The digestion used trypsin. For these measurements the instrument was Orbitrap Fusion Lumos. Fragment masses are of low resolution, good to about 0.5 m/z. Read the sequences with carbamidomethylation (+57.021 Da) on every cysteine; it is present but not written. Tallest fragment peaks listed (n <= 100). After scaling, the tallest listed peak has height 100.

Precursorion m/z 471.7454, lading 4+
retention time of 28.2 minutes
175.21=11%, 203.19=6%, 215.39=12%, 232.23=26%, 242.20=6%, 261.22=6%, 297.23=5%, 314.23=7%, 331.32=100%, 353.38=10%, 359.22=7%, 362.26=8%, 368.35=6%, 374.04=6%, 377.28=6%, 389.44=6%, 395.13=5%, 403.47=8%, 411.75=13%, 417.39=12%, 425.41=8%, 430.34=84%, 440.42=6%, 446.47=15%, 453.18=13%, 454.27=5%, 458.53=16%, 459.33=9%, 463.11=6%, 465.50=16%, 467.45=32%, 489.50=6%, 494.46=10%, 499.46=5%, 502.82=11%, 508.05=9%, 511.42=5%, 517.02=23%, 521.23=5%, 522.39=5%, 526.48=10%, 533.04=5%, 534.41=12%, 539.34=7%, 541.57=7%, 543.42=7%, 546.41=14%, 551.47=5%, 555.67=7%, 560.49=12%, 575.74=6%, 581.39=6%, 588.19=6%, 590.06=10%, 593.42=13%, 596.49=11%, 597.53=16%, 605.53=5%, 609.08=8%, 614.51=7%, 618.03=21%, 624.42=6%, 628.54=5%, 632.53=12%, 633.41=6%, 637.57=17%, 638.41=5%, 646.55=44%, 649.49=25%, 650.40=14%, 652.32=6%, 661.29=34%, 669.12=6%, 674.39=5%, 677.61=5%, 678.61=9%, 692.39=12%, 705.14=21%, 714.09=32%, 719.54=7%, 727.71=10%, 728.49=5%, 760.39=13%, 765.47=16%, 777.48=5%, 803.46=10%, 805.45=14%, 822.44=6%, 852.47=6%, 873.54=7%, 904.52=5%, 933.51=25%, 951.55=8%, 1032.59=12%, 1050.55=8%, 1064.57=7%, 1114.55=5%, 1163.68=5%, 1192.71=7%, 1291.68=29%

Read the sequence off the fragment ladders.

With m/z 471.7454 and charge 4+, the precursor has a neutral mass of 1882.952 Da.

Take water plus a proton (19.018) as the start and read the y series from the C-terminus:
y1 175.21: +156.19 = R
y2 232.23: +57.02 = G
y3 331.32: +99.09 = V
y4 430.34: +99.02 = V
y5 593.42: +163.08 = Y
y6 650.40: +56.98 = G
y7 765.47: +115.07 = D
y8 852.47: +87.00 = S
y9 951.55: +99.08 = V
y11 1192.71: +241.16 = tentatively K/Q + L/I, order unknown
Intact peptide (MH+) less the final y ion: 691.25 = a stretch of undetermined residues

b series read N-terminus first; origin at a proton (1.007):
b? 692.39: +691.38 = a stretch of undetermined residues
b? 805.45: +113.06 = L/I
b? 933.51: +128.06 = K/Q
b? 1032.59: +99.08 = V
b? 1291.68: +259.09 = tentatively C(+57.02) + V, or K/Q + M, order unknown

What the steps support is {691.38}L(K/Q)VSDGYVVGR; they leave the rest open. Mass does not tell L from I, so L stands for either.

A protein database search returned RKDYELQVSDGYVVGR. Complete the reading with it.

691.38 = RKDYE (calculated 691.329)
Whole peptide: calculated 1882.954 Da, measured 1882.952.

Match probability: 99%
Ions assigned:
y1: 175.21
y2: 232.23
y3: 331.32
y4: 430.34
y5: 593.42
y5++: 297.23
y6: 650.40
y7: 765.47
y8: 852.47
y9: 951.55
y11: 1192.71
y12++: 661.29
b5: 692.39
b6: 805.45
b7: 933.51
b8: 1032.59
b8++: 517.02
b9++: 560.49
b10++: 618.03
b11: 1291.68
b11++: 646.55
y3-NH3: 314.23
b5-H2O: 674.39
b8-H2O++: 508.05
b10-H2O++: 609.08
b11-H2O++: 637.57